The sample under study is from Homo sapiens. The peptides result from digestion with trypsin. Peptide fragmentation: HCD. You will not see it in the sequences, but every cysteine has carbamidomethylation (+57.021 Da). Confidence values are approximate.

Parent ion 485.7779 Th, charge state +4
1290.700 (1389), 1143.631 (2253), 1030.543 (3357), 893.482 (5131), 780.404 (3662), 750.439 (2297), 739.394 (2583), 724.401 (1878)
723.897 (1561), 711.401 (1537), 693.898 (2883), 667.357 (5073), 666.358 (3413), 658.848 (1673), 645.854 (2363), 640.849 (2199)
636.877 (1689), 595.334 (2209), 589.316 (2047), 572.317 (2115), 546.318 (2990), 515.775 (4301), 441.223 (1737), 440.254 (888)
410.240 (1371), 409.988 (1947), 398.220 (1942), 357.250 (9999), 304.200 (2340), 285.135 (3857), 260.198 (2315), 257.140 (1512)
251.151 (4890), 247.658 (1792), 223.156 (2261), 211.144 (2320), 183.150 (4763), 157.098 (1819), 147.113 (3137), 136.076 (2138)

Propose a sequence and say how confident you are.
(+43.01)-IFHINPRLPSDLHPIK [very high]

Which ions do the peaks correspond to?
147.113 (y1), 260.198 (y2), 357.250 (y3), 247.658 (y4++), 304.200 (y5++), 636.877 (y11++), 693.898 (y12++), 750.439 (y13++), 546.318 (y14+++), 409.988 (y14++++), 595.334 (y15+++), 157.098 (b1), 441.223 (b3), 667.357 (b11++), 723.897 (b12++), 658.848 (b11-NH3++), 398.220 (internal FHI), 666.358 (internal PRLPSD), 410.240 (y14++++ isotope), 724.401 (b12++ isotope)